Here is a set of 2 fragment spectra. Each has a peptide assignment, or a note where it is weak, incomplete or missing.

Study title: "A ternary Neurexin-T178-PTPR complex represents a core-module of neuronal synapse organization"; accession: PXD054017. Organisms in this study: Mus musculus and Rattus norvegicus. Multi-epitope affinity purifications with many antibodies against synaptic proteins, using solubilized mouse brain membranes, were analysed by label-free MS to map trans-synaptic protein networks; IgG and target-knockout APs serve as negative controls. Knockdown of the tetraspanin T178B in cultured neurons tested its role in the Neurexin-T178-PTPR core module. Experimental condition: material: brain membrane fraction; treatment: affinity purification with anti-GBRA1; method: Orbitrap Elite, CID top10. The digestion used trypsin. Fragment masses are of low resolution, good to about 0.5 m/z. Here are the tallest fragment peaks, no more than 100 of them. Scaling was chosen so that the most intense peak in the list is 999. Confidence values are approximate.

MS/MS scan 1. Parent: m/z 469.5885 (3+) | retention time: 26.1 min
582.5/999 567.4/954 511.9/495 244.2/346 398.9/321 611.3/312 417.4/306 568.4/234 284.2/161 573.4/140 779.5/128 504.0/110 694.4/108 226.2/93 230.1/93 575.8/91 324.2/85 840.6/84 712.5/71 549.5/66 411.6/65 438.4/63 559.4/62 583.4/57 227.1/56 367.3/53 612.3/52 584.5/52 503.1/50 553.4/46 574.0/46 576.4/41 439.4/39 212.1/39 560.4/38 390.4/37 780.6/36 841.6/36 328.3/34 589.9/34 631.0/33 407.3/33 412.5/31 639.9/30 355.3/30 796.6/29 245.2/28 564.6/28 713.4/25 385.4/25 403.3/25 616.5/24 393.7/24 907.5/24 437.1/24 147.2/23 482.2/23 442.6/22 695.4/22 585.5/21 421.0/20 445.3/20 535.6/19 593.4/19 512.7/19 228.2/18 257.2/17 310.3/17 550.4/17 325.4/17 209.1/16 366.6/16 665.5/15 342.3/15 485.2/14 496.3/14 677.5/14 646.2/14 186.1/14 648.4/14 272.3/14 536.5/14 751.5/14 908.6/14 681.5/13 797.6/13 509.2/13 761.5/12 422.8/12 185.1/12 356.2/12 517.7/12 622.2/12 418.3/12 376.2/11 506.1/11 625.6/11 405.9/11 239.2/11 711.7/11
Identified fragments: 147.2 is y1 +K, 244.2 is y2 +P, 567.4 is y5 +PPE, 284.2 is y5²⁺, 796.6 is y7 +TK, 398.9 is y7²⁺, 511.9 is y9²⁺ +PE, 575.8 is y10²⁺ +K, 417.4 is y11³⁺ +V, 385.4 is b3 +[Formyl]-EVK, 482.2 is b4 +P, 611.3 is b5 +E, 712.5 is b6 +T, 840.6 is b7 +K, 582.5 is b10²⁺ +PPE, 631.0 is b11²⁺ +P, 226.2 is y2-H2O, 355.3 is y3-H2O, 779.5 is y7-NH3, 367.3 is b3-H2O, 694.4 is b6-H2O, 573.4 is b10-H2O²⁺, 568.4 is y5 13C, 612.3 is b5 13C, 713.4 is b6 13C, 780.6 is y7-NH3 13C, 797.6 is y7 13C, 841.6 is b7 13C
Ranked matches:
* [Formyl]-EVKPETKPPEPK [90%]

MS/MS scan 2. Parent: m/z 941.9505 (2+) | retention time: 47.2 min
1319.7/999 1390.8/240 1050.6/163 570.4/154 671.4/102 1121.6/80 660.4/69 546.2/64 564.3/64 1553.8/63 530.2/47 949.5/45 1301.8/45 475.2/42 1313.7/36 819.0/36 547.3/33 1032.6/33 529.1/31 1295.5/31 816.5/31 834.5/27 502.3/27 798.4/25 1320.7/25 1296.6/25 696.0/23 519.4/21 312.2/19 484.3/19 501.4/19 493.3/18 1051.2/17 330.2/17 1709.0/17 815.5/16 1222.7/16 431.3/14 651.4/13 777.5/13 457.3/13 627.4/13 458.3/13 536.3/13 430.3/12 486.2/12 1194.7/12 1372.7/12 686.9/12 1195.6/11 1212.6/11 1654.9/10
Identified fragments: 570.4 is y5, 671.4 is y6 +T, 834.5 is y7 +Y, 949.5 is y8 +S[Formyl], 1050.6 is y9 +T, 1121.6 is y10 +A, 1319.7 is y12 +PT, 660.4 is y12²⁺, 1390.8 is y13 +A, 696.0 is y13²⁺, 1553.8 is y14 +Y, 330.2 is b3 +NNT, 493.3 is b4 +Y, 564.3 is b5 +A, 1212.6 is b11, 1313.7 is b12 +T, 1301.8 is y12-H2O, 1372.7 is y13-H2O, 819.0 is y15-H2O²⁺, 312.2 is b3-H2O, 475.2 is b4-H2O, 546.2 is b5-H2O, 815.5 is b8-H2O, 1320.7 is y12 13C
Ranked matches:
* NNTYAPTATS[Formyl]YTPNLAR [75%]
* NNTYAPTAT[Formyl]SYTPNLAR [15%]